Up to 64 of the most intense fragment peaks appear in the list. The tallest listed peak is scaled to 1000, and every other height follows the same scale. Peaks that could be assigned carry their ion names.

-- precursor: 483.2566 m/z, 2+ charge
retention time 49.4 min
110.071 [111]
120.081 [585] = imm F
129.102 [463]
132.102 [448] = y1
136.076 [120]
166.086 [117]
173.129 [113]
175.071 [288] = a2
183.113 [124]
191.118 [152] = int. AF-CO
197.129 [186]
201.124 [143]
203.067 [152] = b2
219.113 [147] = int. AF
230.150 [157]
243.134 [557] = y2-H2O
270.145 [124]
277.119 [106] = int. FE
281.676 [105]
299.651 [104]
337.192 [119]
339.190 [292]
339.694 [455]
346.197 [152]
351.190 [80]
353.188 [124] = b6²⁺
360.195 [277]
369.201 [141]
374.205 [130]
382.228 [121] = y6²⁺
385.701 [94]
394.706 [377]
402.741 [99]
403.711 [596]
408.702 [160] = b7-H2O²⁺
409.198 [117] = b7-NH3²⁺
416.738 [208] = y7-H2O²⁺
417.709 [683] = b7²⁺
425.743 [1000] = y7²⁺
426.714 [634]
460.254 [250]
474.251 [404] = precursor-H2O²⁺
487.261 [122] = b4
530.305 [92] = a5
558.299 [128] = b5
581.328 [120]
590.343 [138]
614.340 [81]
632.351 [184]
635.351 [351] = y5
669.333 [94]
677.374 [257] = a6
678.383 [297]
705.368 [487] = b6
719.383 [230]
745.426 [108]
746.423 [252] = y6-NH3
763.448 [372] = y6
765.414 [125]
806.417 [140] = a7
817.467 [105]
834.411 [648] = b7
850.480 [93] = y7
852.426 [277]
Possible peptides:
* DSKRAFEL	near certain, 99%
Modified residues: none; Chemical formula: C42H68N12O14; Monoisotopic mass: 964.4978 Da; Matched intensity: 53%; Bond coverage: 7 of 7; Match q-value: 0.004; Protein: Flotillin-2 (FLOT2, Q14254); Observed mass: 964.499 Da

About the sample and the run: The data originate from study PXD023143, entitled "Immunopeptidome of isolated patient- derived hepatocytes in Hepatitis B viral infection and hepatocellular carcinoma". In terms of species, the sample is from Homo sapiens. Sample details: extract: HLA-I bound peptides (immunoprecipitation). Enzyme field: none; sample not digested. For these measurements the instrument was Orbitrap Fusion Lumos and fragmentation was done by HCD.